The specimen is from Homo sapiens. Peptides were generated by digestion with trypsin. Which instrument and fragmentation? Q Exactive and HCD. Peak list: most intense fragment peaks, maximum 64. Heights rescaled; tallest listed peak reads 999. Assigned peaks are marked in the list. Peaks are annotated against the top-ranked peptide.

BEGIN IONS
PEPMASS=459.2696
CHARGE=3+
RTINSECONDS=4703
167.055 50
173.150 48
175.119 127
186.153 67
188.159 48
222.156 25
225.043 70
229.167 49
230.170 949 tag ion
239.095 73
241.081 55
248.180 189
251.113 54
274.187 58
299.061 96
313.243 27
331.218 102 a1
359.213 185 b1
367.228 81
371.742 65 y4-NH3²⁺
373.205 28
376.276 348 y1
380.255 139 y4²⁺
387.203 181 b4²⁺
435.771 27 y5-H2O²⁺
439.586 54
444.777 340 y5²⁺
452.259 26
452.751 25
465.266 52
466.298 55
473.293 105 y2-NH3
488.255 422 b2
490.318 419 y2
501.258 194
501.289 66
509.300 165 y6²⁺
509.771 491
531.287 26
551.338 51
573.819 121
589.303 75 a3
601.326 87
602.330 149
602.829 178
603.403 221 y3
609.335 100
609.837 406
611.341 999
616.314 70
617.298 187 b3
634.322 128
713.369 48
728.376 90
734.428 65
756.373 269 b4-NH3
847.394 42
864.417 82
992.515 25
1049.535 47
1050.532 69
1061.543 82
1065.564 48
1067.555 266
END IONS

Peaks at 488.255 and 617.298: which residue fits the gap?
The peaks are 129.043 apart, matching glutamate (E) with residue mass 129.043.

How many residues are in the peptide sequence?
7 residues in total.

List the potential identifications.
* [TMT6plex]-EEERLNK[TMT6plex], 99%

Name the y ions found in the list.
y1, y2, y3, y4, y5 and y6.

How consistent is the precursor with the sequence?
Computed m/z 459.2697, giving -0.2 ppm error.

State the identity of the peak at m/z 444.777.
The annotation at m/z 444.777 is y5²⁺, which stands for the last 5 residues (ERLNK), charge 2+.

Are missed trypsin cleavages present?
The chain stayed uncut after R4, which makes 1.